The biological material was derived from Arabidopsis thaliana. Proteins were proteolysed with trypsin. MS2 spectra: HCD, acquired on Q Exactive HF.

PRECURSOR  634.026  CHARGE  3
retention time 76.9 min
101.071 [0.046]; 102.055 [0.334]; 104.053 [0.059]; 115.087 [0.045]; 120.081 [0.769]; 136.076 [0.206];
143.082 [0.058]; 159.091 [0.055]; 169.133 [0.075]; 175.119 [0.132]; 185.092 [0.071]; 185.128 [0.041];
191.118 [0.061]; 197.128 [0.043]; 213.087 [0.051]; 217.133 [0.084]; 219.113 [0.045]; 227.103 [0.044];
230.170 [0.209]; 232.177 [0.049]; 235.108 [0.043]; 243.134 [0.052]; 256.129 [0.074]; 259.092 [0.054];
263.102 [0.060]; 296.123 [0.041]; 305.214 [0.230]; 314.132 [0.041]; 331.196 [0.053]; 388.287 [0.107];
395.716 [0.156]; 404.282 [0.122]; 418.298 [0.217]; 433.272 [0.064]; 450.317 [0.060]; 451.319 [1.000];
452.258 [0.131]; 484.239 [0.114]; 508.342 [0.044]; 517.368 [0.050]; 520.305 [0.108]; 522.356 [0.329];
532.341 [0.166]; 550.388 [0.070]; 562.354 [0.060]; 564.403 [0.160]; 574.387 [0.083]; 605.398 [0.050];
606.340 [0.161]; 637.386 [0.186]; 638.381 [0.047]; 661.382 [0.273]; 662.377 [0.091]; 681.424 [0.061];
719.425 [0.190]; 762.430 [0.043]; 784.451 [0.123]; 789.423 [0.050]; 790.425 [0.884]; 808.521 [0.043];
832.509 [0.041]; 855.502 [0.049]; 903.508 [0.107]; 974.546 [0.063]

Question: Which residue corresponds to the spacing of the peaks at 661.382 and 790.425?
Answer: The two peaks differ by 129.043; this matches glutamate (E), residue mass 129.043.

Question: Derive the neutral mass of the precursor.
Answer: With 1.00728 as the proton mass, (m/z − 1.00728) × 3 = 1899.056 Da.

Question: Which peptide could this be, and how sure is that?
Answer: (tmtpro)-INEELAAAFDAK(tmtpro)
ID confidence: 99%

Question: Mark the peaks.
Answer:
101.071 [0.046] unknown; 102.055 [0.334] immonium E; 104.053 [0.059] unknown; 115.087 [0.045] internal AA-CO; 120.081 [0.769] immonium F; 136.076 [0.206] unknown;
143.082 [0.058] internal AA; 159.091 [0.055] unknown; 169.133 [0.075] unknown; 175.119 [0.132] unknown; 185.092 [0.071] unknown; 185.128 [0.041] internal LA;
191.118 [0.061] internal AF-CO; 197.128 [0.043] unknown; 213.087 [0.051] unknown; 217.133 [0.084] unknown; 219.113 [0.045] internal AF; 227.103 [0.044] unknown;
230.170 [0.209] unknown; 232.177 [0.049] unknown; 235.108 [0.043] internal FD-CO; 243.134 [0.052] internal EL; 256.129 [0.074] unknown; 259.092 [0.054] internal EE;
263.102 [0.060] internal FD; 296.123 [0.041] unknown; 305.214 [0.230] cleaved tag; 314.132 [0.041] unknown; 331.196 [0.053] unknown; 388.287 [0.107] unknown;
395.716 [0.156] unknown; 404.282 [0.122] unknown; 418.298 [0.217] b1; 433.272 [0.064] unknown; 450.317 [0.060] unknown; 451.319 [1.000] y1;
452.258 [0.131] unknown; 484.239 [0.114] unknown; 508.342 [0.044] unknown; 517.368 [0.050] unknown; 520.305 [0.108] unknown; 522.356 [0.329] y2;
532.341 [0.166] b2; 550.388 [0.070] unknown; 562.354 [0.060] unknown; 564.403 [0.160] unknown; 574.387 [0.083] unknown; 605.398 [0.050] unknown;
606.340 [0.161] unknown; 637.386 [0.186] y3; 638.381 [0.047] unknown; 661.382 [0.273] b3; 662.377 [0.091] unknown; 681.424 [0.061] unknown;
719.425 [0.190] unknown; 762.430 [0.043] a4; 784.451 [0.123] y4; 789.423 [0.050] unknown; 790.425 [0.884] b4; 808.521 [0.043] unknown;
832.509 [0.041] unknown; 855.502 [0.049] unknown; 903.508 [0.107] b5; 974.546 [0.063] b6